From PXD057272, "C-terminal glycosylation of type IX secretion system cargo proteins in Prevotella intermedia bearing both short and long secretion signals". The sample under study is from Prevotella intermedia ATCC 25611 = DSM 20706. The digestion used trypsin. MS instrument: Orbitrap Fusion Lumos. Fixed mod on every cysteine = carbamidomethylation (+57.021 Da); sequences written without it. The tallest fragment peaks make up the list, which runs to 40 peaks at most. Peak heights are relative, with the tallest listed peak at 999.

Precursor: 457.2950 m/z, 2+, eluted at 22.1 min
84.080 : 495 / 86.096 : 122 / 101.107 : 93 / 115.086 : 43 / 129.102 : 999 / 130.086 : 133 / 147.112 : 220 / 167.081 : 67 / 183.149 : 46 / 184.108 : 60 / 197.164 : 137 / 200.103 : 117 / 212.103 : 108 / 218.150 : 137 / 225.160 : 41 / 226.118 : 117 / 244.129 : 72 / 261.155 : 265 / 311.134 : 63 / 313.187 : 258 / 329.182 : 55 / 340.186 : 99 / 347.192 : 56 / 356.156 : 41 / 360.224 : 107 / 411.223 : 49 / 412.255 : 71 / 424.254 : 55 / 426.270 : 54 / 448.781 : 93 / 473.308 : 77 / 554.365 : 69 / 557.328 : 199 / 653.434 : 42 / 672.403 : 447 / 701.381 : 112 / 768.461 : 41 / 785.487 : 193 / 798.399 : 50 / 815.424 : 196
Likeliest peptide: KIAQLVNK - confident, 99%
PTMs: none; Elemental formula: C41H76N12O11; Calculated monoisotopic mass: 912.5757 Da; Share of listed intensity explained: 69%; Bonds covered: 6 of 7; Observed mass: 912.575 Da; Order taken from the database: A3-Q4
Explained peaks: 84.080 immonium K-NH3, 86.096 immonium L/I, 101.107 a1, 129.102 y1-H2O, 130.086 y1-NH3, 147.112 y1, 225.160 b2-NH3, 244.129 y2-NH3, 261.155 y2, 313.187 int(IAQ), 360.224 y3, 412.255 int(AQLV), 424.254 b4-NH3, 426.270 int(IAQL), 448.781 p-NH3(2+), 473.308 y4, 554.365 b5, 653.434 b6, 672.403 y6, 768.461 y7-NH3, 785.487 y7